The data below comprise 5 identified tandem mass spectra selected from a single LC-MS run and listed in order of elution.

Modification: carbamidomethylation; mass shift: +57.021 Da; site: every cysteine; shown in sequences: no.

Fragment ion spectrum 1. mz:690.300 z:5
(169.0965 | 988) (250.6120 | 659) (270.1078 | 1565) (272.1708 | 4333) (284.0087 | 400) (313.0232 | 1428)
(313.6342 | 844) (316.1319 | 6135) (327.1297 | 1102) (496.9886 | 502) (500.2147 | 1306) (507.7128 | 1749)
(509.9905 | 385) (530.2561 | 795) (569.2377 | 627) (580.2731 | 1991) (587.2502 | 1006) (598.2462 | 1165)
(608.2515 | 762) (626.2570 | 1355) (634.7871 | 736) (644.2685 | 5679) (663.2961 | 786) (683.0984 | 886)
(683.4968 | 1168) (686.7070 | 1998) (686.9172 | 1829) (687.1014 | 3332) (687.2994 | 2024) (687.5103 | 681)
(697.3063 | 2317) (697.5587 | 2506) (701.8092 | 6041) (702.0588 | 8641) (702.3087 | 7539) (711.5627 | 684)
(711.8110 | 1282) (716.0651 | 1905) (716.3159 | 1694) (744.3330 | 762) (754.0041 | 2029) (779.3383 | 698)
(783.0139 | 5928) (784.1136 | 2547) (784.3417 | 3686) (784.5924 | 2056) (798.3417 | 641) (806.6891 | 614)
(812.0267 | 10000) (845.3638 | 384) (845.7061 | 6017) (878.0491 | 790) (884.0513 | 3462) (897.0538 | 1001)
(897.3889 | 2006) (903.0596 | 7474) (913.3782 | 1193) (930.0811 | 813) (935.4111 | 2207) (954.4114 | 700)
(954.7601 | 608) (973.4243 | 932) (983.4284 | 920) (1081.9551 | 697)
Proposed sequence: PAM(+15.99)PSSGPGDTSSSAAEREEDRKDGEEQEEPR
Conf.: probable, 90%
Monoisotopic mass: 3446.4764 Da | Backbone bonds with an ion: 15 of 31 | Protein's organism: Homo sapiens | Neutral mass: 3446.464 Da
Fragment assignments:
  272.1708 y2
  530.2561 y4
  973.4243 y8
  744.3330 y12++
  754.0041 y19+++
  783.0139 y20+++
  812.0267 y21+++
  845.7061 y22+++
  884.0513 y23+++
  903.0596 y24+++
  935.4111 y25+++
  954.4114 y26+++
  983.4284 y27+++
  169.0965 b2
  316.1319 b3
  500.2147 b5
  587.2502 b6
  644.2685 b7
  798.3417 b9
  913.3782 b10
  569.2377 b6-H2O
  580.2731 b7-CH4SO
  626.2570 b7-H2O
  686.7070 prec-H2O^5
  270.1078 int PGD
  327.1297 int GPGD

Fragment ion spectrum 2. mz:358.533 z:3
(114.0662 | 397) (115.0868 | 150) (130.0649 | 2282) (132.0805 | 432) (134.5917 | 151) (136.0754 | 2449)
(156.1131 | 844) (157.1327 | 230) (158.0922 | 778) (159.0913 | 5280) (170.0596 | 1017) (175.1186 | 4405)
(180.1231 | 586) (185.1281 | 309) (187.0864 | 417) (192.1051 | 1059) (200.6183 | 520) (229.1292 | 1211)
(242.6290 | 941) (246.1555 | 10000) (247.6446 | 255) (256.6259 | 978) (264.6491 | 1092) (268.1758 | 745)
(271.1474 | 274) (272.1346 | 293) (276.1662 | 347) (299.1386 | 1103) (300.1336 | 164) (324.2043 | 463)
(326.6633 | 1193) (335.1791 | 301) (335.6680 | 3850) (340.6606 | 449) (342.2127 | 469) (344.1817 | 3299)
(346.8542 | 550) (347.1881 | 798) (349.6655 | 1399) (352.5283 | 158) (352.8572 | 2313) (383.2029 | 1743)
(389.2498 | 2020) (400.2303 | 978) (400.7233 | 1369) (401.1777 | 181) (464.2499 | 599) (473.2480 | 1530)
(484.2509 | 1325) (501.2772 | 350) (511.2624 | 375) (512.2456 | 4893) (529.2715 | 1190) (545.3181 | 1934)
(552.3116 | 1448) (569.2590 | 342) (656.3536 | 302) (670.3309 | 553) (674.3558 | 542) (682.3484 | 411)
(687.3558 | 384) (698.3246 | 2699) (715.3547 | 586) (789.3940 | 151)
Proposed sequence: KRDEWLAR
Conf.: confident, 99%
Monoisotopic mass: 1072.5778 Da | Backbone bonds with an ion: 7 of 7 | Protein's organism: Homo sapiens | Neutral mass: 1072.577 Da
Fragment assignments:
  175.1186 y1
  246.1555 y2
  180.1231 y3++
  545.3181 y4
  674.3558 y5
  789.3940 y6
  473.2480 y7++
  400.2303 b3
  200.6183 b3++
  529.2715 b4
  715.3547 b5
  158.0922 y1-NH3
  229.1292 y2-NH3
  342.2127 y3-NH3
  264.6491 y4-NH3++
  656.3536 y5-H2O
  268.1758 b2-NH3
  134.5917 b2-NH3++
  383.2029 b3-NH3
  192.1051 b3-NH3++
  511.2624 b4-H2O
  512.2456 b4-NH3
  256.6259 b4-NH3++
  698.3246 b5-NH3
  349.6655 b5-NH3++
  501.2772 a4
  687.3558 a5
  352.5283 prec-H2O+++
  352.8572 prec-NH3+++
  157.1327 int LA-CO
  185.1281 int LA
  272.1346 int RD
  401.1777 int RDE
  159.0913 imm. W

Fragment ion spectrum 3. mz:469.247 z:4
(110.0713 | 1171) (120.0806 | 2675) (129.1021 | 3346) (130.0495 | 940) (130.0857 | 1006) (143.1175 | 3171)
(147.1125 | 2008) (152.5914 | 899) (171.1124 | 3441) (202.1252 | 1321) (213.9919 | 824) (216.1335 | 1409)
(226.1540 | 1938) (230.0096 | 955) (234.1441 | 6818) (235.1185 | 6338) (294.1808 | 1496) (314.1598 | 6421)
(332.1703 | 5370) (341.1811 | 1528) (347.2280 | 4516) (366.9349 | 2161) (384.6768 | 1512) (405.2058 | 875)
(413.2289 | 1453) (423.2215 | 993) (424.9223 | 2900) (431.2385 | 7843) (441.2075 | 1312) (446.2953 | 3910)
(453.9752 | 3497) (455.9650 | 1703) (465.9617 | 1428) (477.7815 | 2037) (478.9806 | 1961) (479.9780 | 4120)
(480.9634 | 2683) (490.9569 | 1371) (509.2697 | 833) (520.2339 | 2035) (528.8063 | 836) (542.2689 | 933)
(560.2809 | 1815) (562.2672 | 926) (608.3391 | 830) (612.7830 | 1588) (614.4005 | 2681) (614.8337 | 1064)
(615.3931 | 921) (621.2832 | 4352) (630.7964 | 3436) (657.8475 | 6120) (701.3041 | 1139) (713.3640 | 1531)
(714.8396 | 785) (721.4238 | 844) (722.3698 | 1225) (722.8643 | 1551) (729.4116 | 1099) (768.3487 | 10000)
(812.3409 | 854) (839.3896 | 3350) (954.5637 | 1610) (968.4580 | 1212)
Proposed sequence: HPPVESGDTPKDPAVISK
Conf.: confident, 99%
Monoisotopic mass: 1872.9581 Da | Backbone bonds with an ion: 11 of 17 | Protein's organism: Homo sapiens | Neutral mass: 1872.959 Da
Fragment assignments:
  147.1125 y1
  234.1441 y2
  347.2280 y3
  446.2953 y4
  729.4116 y7
  954.5637 y9
  477.7815 y9++
  657.8475 y13++
  722.3698 y14++
  235.1185 b2
  332.1703 b3
  431.2385 b4
  560.2809 b5
  630.7964 b12++
  714.8396 b14++
  129.1021 y1-H2O
  130.0857 y1-NH3
  216.1335 y2-H2O
  713.3640 y14-H2O++
  314.1598 b3-H2O
  413.2289 b4-H2O
  542.2689 b5-H2O
  143.1175 int AV-CO
  171.1124 int AV
  226.1540 int PK
  294.1808 int PPV
  341.1811 int PKD
  423.2215 int PPVE
  509.2697 int PKDPA
  608.3391 int PKDPAV
  110.0713 imm. H

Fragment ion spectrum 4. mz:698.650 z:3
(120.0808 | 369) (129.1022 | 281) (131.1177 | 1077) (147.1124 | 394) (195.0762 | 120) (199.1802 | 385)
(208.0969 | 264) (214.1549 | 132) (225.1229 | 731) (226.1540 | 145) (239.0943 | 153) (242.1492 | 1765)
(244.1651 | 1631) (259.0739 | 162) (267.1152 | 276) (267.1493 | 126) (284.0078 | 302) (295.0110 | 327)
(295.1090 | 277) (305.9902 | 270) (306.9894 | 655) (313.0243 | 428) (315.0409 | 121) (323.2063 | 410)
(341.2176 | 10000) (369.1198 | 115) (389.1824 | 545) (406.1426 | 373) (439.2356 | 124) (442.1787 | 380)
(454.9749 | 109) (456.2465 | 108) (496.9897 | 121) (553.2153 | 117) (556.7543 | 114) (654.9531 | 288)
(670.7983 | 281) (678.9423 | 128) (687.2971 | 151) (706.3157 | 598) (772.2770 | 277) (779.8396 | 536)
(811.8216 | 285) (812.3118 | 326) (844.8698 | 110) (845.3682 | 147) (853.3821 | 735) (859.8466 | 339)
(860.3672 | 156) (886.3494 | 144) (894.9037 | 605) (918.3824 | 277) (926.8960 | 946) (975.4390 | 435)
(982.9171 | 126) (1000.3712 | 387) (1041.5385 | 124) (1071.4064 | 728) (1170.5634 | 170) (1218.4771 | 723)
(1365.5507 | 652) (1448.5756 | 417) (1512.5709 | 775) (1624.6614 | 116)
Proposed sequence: LQM(+15.99)FFANNHDQEFDPPK
Conf.: confident, 99%
Monoisotopic mass: 2092.9313 Da | Backbone bonds with an ion: 11 of 16 | Protein's organism: Homo sapiens | Neutral mass: 2092.928 Da
Fragment assignments:
  147.1124 y1
  244.1651 y2
  341.2176 y3
  456.2465 y4
  975.4390 y8
  556.7543 y9++
  670.7983 y11++
  706.3157 y12++
  779.8396 y13++
  853.3821 y14++
  926.8960 y15++
  242.1492 b2
  389.1824 b3
  129.1022 y1-H2O
  226.1540 y2-H2O
  323.2063 y3-H2O
  844.8698 y14-NH3++
  894.9037 y15-CH4SO++
  918.3824 y15-NH3++
  225.1229 b2-NH3
  214.1549 a2
  267.1152 int M(+15.99)F-CO
  295.1090 int M(+15.99)F
  442.1787 int M(+15.99)FF
  120.0808 imm. F
  845.3682 y14-NH3++ iso1

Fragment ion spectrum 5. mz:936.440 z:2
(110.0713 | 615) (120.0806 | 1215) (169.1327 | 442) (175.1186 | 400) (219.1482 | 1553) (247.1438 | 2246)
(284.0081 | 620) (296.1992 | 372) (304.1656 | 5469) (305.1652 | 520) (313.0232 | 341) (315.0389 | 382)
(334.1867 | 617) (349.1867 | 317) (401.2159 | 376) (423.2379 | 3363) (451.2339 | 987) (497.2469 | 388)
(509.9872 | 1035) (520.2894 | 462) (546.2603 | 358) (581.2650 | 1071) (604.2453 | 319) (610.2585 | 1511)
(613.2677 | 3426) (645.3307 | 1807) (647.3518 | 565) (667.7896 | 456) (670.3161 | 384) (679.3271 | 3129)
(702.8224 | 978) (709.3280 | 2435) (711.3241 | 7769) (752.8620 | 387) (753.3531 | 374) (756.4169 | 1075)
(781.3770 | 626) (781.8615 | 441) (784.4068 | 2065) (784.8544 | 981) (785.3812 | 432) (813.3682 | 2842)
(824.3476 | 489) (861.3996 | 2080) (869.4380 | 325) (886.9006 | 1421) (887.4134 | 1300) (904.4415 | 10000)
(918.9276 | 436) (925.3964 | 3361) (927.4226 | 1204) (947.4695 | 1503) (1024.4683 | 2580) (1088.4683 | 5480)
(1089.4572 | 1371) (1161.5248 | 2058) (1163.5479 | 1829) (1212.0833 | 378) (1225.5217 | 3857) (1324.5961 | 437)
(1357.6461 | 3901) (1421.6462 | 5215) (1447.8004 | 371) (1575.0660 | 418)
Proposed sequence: VFGFPVHYTDVSNM(+15.99)SR
Conf.: confident, 99%
Monoisotopic mass: 1870.8672 Da | Backbone bonds with an ion: 12 of 15 | Protein's organism: Homo sapiens | Neutral mass: 1870.865 Da
Fragment assignments:
  175.1186 y1
  610.2585 y5
  709.3280 y6
  824.3476 y7
  925.3964 y8
  1088.4683 y9
  1225.5217 y10
  613.2677 y10++
  1324.5961 y11
  1421.6462 y12
  711.3241 y12++
  784.8544 y13++
  813.3682 y14++
  886.9006 y15++
  247.1438 b2
  304.1656 b3
  451.2339 b4
  647.3518 b6
  784.4068 b7
  947.4695 b8
  1163.5479 b10
  546.2603 y5-CH4SO
  645.3307 y6-CH4SO
  861.3996 y8-CH4SO
  1024.4683 y9-CH4SO
  1161.5248 y10-CH4SO
  581.2650 y10-CH4SO++
  1357.6461 y12-CH4SO
  679.3271 y12-CH4SO++
  702.8224 y12-NH3++
  752.8620 y13-CH4SO++
  219.1482 a2
  423.2379 a4
  756.4169 a7
  904.4415 prec-CH4SO++
  927.4226 prec-H2O++
  334.1867 int PVH
  401.2159 int GFPV
  497.2469 int PVHY
  110.0713 imm. H
  120.0806 imm. F

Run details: Species of origin: Homo sapiens. Enzymatic digestion was performed using trypsin. These are HCD spectra.